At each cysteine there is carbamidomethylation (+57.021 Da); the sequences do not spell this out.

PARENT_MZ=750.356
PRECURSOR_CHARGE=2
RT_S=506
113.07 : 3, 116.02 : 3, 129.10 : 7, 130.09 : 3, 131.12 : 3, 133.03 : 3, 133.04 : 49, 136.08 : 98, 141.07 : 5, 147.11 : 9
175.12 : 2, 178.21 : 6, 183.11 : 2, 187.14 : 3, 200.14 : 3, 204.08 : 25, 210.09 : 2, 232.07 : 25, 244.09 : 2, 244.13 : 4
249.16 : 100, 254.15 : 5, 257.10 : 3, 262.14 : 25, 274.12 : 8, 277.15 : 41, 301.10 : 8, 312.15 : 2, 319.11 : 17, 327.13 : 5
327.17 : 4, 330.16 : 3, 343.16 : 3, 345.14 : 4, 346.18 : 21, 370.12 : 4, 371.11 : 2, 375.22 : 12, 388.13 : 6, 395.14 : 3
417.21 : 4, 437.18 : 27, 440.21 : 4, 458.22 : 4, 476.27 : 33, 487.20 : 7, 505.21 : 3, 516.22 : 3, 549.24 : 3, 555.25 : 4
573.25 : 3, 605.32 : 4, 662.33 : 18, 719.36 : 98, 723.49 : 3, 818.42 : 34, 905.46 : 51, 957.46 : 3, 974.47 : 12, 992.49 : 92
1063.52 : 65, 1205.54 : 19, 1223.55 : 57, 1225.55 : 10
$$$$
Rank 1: YLCASSVGGETLDK, probability 99%
Modified residues: only the fixed ones; Molecular formula: C63H102N16O24S; Matched intensity: 87%; Bond coverage: 12 of 13; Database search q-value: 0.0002; Neutral mass: 1498.697 Da; Residues the ladder does not order: Y1-L2
Matched peaks:
  249.16 a2
  719.36 y7
  136.08 immonium Y
  992.49 y10
  1063.52 y11
  1223.55 y12
  905.46 y9
  133.04 immonium C(cam)
  277.15 b2
  818.42 y8
  476.27 y4
  437.18 b3
  204.08 internal CA-CO
  232.07 internal CA
  262.14 y2
  1205.54 y12-H2O
  662.33 y6
  319.11 internal CAS
  375.22 y3
  974.47 y10-H2O
  147.11 y1
  274.12 internal LC
  301.10 internal CAS-H2O
  129.10 y1-H2O
  605.32 y5
  244.13 y2-H2O
  330.16 internal TLD
  343.16 internal VGGE
  130.09 y1-NH3
  244.09 internal GGE

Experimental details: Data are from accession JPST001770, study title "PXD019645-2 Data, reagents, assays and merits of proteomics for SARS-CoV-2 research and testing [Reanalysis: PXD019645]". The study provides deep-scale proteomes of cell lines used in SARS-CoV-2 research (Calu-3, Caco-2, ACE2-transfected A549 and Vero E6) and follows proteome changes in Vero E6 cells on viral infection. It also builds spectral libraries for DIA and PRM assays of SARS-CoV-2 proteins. Protein cleavage by trypsin. Instrument: Orbitrap Fusion Lumos.